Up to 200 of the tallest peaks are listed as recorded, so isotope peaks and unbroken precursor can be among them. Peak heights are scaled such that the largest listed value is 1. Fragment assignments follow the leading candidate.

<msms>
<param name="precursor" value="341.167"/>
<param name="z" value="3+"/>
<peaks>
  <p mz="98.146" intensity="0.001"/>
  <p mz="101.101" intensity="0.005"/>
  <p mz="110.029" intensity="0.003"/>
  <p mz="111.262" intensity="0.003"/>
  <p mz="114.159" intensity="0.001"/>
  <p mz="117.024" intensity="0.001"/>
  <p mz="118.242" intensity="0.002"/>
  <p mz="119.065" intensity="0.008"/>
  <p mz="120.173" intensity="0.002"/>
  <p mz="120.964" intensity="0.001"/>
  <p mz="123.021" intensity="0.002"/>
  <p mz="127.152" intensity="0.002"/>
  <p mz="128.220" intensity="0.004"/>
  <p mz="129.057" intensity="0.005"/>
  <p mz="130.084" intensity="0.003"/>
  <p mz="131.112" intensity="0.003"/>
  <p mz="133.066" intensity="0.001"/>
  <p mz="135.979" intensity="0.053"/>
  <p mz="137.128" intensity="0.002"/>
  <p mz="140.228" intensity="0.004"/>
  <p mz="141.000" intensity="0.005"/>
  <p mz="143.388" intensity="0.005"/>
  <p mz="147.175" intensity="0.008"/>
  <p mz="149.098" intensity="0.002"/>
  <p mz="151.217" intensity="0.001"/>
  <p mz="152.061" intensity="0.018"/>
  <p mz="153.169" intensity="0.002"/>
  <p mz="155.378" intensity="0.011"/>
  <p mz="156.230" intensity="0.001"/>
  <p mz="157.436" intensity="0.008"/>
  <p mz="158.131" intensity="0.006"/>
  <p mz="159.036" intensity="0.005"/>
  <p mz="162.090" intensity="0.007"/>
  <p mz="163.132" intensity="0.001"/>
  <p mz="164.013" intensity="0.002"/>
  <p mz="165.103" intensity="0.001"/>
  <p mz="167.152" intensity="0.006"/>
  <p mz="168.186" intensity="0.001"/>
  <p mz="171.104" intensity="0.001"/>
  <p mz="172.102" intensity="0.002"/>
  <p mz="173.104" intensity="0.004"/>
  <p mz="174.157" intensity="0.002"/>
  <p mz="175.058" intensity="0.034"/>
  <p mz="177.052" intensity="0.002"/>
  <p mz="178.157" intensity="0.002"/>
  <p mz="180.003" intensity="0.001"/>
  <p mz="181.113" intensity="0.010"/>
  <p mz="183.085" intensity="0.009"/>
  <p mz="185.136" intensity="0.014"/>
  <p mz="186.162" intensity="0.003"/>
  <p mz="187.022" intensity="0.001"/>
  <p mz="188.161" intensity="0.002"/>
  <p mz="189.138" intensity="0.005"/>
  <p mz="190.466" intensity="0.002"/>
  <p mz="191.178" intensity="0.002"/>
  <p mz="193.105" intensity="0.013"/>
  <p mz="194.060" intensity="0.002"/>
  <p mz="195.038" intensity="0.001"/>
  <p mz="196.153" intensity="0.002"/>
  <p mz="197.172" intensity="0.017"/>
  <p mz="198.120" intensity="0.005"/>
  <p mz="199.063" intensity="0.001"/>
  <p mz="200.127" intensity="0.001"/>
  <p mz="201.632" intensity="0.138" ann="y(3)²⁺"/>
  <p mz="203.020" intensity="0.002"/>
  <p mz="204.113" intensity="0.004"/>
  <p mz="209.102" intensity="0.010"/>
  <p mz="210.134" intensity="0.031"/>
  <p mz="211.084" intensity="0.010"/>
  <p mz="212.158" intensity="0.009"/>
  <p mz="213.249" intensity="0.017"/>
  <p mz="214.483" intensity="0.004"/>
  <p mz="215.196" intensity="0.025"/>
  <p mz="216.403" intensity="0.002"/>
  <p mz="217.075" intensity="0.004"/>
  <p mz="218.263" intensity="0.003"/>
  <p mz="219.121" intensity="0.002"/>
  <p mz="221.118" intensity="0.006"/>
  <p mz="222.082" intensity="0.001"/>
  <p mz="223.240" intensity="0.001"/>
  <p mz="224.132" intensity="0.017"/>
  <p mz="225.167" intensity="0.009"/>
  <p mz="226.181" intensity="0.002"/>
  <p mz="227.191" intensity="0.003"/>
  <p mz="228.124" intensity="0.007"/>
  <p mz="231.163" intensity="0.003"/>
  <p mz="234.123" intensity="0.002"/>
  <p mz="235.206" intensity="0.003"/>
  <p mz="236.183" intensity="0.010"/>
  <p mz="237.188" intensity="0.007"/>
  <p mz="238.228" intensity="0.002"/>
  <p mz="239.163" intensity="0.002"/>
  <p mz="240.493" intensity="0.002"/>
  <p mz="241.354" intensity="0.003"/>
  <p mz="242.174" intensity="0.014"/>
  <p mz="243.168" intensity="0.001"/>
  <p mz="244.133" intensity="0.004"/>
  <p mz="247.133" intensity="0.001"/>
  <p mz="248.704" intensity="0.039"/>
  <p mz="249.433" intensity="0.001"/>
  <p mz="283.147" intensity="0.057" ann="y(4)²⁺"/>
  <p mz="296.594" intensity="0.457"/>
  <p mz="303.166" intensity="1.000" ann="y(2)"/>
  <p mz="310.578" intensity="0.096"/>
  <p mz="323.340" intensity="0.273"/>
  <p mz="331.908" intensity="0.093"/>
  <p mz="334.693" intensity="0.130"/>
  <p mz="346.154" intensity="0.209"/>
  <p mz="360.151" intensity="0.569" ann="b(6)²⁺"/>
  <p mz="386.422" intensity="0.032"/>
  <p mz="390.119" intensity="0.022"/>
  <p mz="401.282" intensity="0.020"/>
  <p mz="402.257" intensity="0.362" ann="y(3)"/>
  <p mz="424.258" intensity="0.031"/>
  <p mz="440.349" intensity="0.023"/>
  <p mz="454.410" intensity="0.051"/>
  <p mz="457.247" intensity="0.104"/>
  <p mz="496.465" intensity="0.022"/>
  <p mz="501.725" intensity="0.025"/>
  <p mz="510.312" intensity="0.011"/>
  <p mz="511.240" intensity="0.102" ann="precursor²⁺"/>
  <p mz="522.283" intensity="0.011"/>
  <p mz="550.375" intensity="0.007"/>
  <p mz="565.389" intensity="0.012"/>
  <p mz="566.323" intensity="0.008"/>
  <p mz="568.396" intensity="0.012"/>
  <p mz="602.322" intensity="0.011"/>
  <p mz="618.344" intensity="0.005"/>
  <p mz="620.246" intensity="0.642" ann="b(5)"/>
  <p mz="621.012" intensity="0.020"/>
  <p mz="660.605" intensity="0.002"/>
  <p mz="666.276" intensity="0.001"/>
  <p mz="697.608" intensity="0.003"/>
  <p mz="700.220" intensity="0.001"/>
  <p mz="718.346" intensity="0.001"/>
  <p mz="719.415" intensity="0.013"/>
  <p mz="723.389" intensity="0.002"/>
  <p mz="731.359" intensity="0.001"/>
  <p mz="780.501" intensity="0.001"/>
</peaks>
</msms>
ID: DHGFYVQR
P(correct): 55%
Neutral mass: 1020.479 Da

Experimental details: Sample organism: Staphylococcus aureus subsp. aureus str. Newman. Sample conditions: strain: Newman; material: cells; medium: chemically defined medium without methionine; treatment: methionine addition after methionine deprivation; dose: 10 mM methionine. The digest was prepared with trypsin. Fragments with a clear isotope pattern were recalculated as singly charged ions.